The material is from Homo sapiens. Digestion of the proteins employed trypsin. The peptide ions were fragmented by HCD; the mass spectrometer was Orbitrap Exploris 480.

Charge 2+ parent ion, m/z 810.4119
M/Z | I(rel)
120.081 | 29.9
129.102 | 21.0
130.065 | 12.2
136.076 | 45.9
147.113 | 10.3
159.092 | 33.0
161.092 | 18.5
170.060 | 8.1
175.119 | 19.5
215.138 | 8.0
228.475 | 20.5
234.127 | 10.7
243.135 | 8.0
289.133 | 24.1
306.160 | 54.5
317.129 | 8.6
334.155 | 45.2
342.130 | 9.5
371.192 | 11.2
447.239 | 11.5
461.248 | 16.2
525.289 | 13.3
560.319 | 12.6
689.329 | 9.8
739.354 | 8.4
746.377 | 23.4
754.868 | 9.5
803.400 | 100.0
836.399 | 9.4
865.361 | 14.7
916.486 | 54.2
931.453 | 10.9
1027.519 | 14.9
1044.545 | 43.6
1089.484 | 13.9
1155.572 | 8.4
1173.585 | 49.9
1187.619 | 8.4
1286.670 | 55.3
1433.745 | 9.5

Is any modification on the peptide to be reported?
No modifications to list.

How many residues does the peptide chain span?
Residue count: 14.

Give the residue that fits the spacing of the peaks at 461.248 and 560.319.
Gap 99.071: valine (V), residue mass 99.068.

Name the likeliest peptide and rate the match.
  WFLEQLGGEVGTQR 0.99

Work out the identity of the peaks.
y8	803.400
y12	1286.670
a2	306.160
y9	916.486
y11	1173.585
b2	334.155
y10	1044.545
immonium W	159.092
immonium F	120.081
y7	746.377
y1	175.119
y4	461.248
y10-NH3	1027.519
y5	560.319
b3	447.239
int LEQ	371.192
y13	1433.745
y11-H2O	1155.572
int LE	243.135
int LE-CO	215.138

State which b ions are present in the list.
b2 and b3.

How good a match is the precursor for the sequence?
Using the theoretical m/z of 810.4125, one obtains an error of -0.7 ppm.

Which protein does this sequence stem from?
Tigger transposable element-derived protein 5 (TIGD5, Q53EQ6), residues 100 to 113.